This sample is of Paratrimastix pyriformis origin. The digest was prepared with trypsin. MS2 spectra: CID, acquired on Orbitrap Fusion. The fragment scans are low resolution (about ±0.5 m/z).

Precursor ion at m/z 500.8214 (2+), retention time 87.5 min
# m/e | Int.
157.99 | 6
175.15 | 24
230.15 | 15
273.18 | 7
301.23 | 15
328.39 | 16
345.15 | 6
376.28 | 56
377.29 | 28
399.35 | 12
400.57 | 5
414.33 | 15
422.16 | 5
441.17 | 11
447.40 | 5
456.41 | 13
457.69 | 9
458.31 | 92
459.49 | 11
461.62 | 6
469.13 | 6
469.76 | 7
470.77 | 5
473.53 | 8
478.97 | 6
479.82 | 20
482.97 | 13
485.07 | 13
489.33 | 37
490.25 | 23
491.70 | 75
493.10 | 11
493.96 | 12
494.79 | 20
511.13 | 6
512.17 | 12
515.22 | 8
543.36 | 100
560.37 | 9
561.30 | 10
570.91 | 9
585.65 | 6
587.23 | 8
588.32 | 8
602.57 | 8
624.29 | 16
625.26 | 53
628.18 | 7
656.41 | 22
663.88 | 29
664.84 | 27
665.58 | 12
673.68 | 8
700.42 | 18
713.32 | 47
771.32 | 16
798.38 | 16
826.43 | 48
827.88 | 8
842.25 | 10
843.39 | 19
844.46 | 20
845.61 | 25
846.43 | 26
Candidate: (tmt)-ALELGLR
Conf.: very strong, 99%
Molecular formula: C42[13C]4H82N11[15N]O12; Calculated mass: 999.6280 Da; Bond coverage: 6 of 6; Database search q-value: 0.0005; Protein match: DnaJ subfamily C member 2 (PAPYR_7162, A0ABQ8UIU4); Protein positions: 1100-1106; Protein's organism: Paratrimastix pyriformis; Precursor neutral mass: 999.628 Da; Residues whose order the peaks leave open: none
Peak annotations: 157.99: y1-NH3, 175.15: y1, 273.18: a1, 301.23: b1, 345.15: y3, 414.33: b2, 458.31: y4, 459.49: y4 isotope, 491.70: prec-H2O++, 515.22: a3, 543.36: b3, 587.23: y5, 656.41: b4, 700.42: y6, 713.32: b5, 826.43: b6